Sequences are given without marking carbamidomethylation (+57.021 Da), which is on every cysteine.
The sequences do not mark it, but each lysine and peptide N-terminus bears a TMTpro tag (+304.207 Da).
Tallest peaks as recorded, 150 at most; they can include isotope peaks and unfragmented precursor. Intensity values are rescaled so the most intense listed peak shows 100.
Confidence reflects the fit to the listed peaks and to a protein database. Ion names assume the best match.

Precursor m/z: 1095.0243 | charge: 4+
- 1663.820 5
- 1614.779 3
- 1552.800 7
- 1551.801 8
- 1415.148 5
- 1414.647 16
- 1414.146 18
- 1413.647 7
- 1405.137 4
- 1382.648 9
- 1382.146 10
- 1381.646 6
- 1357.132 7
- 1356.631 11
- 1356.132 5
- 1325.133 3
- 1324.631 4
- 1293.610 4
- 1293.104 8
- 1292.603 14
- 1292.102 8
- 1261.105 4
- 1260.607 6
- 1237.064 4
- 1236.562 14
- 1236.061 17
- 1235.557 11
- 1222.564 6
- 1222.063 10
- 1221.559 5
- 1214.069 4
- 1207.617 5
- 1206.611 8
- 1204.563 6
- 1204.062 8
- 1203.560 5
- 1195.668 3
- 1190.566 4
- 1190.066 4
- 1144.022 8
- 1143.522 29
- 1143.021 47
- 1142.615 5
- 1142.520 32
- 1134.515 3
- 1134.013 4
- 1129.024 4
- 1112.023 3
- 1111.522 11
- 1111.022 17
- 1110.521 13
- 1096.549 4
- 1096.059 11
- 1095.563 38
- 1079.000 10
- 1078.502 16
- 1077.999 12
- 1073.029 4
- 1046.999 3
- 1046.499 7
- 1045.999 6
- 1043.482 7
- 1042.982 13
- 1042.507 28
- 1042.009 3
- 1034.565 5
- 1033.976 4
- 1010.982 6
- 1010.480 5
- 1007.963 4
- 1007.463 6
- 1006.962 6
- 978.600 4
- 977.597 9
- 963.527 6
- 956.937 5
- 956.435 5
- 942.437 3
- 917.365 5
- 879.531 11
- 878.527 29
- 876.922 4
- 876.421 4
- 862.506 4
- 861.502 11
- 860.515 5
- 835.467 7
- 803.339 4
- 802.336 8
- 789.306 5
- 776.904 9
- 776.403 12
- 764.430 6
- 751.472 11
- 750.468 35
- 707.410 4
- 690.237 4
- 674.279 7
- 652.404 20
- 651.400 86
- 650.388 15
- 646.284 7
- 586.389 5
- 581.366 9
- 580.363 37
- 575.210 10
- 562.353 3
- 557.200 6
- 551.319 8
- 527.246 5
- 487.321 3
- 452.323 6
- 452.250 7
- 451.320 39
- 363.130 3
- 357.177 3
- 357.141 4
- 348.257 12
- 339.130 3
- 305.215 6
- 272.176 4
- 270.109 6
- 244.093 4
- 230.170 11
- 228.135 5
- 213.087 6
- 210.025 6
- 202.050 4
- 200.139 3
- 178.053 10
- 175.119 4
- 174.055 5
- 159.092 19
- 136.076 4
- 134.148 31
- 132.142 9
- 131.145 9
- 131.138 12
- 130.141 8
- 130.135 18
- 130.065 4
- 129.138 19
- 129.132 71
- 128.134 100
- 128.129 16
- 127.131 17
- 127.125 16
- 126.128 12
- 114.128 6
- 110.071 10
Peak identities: y1 +K = 451.320; y2 +E = 580.363; y3 +A = 651.400; y4 +V = 750.468; y5 +Q = 878.527; y6 +V = 977.597; y7 +W(+31.99) = 1195.668; y11 = 1551.801; y11^2 = 776.403; y21^2 = 1382.146; b1 +M(+15.99) = 452.250; b2 +V = 551.319; b3 +V = 650.388; b4 +G = 707.410; b5 +G = 764.430; b6 +A = 835.467; b7 +Q = 963.527; b8 +A = 1034.565; b10 +GD = 1206.611; b14 = 1614.779; b15^2 +H = 876.421; b16^2 +C = 956.435; b17^2 +T = 1006.962; b19^2 +AA = 1077.999; b20^2 +E = 1142.520; b21^2 +W = 1235.557; b22^2 +I = 1292.102; b23^2 +Q = 1356.132; b24^2 +D = 1413.647; y2-H2O = 562.353; y5-H2O = 860.515; y5-NH3 = 861.502; b2-CH4SO = 487.321; b3-CH4SO = 586.389; b10-CH4SO = 1142.615; b18-NH3^2 = 1033.976; b20-NH3^2 = 1134.013; b24-NH3^2 = 1405.137; VQ-CO internal = 200.139; DP internal = 213.087; VQ internal = 228.135; QD internal = 244.093; PDG internal = 270.109; PDGS internal = 357.141; IQD internal = 357.177; GSW(+31.99) internal = 363.130; PDGSW(+31.99) internal = 575.210; PDGSW(+31.99)V internal = 674.279; Imm-H = 110.071; Imm-Y = 136.076; Imm-W = 159.092; intact tag = 305.215; tag reporter = 126.128; tag reporter = 127.125; tag reporter = 127.131; tag reporter = 128.129; tag reporter = 128.134; tag reporter = 129.132; tag reporter = 129.138; tag reporter = 130.135; tag reporter = 130.141; tag reporter = 131.138; tag reporter = 131.145; tag reporter = 132.142; tag reporter = 134.148; y1 isotope = 452.323; y2 isotope = 581.366; y3 isotope = 652.404; y4 isotope = 751.472; y11^2 isotope = 776.904; y5-NH3 isotope = 862.506; b15^2 isotope = 876.922; y5 isotope = 879.531; b16^2 isotope = 956.937; y6 isotope = 978.600; b17^2 isotope = 1007.463; b17^2 2nd isotope = 1007.963; b19^2 isotope = 1078.502; b19^2 2nd isotope = 1079.000; b20-NH3^2 isotope = 1134.515; b20^2 isotope = 1143.021; b20^2 2nd isotope = 1143.522; b20^2 3rd isotope = 1144.022; b10 isotope = 1207.617; b21^2 isotope = 1236.061; b21^2 2nd isotope = 1236.562; b21^2 3rd isotope = 1237.064; b22^2 isotope = 1292.603; b22^2 2nd isotope = 1293.104; b22^2 3rd isotope = 1293.610; b23^2 isotope = 1356.631; b23^2 2nd isotope = 1357.132; y21^2 isotope = 1382.648; b24^2 isotope = 1414.146; b24^2 2nd isotope = 1414.647; b24^2 3rd isotope = 1415.148; y11 isotope = 1552.800
Candidate: M(+15.99)VVGGAQAGDSGTYHCTAAEWIQDPDGSW(+31.99)VQVAEK
Probability correct: 0.90
Molecular formula: C176[13C]14H288N46[15N]4O64S2
Monoisotopic mass: 4376.0611 Da
Precursor error: +1.6 ppm
Intensity explained: 77%
Backbone bonds with an ion: 26 of 34
Protein's organism: Mus musculus
Residues whose order the peaks leave open: G9-D10, S11-Y14, P25-S28

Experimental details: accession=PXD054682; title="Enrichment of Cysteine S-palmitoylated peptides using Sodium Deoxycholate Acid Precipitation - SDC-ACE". Species in the dataset: Acyrthosiphon pisum and Mus musculus. Carbonate membrane enrichment, NEM blocking of free cysteines, Lys-C/trypsin digestion, TMTpro labelling, SDC acid precipitation, DTT de-palmitoylation and iodoacetamide alkylation, high-pH RP fractionation into 20 fractions; nanoLC C18, Orbitrap Exploris 480, HCD. Experimental condition: material: tissue membrane protein fraction (pooled TMT mix of six tissues); tmt channels: kidney, heart, brain, liver, brown adipose tissue, white adipose tissue (2 replicates each), tissue mixture; extract: SDC-ACE enriched de-palmitoylated peptides; method: TMTpro labelling, high pH RP fractionation, Orbitrap Exploris 480, HCD; fraction: high pH fraction 05. The protease used was trypsin. Frag. method: HCD.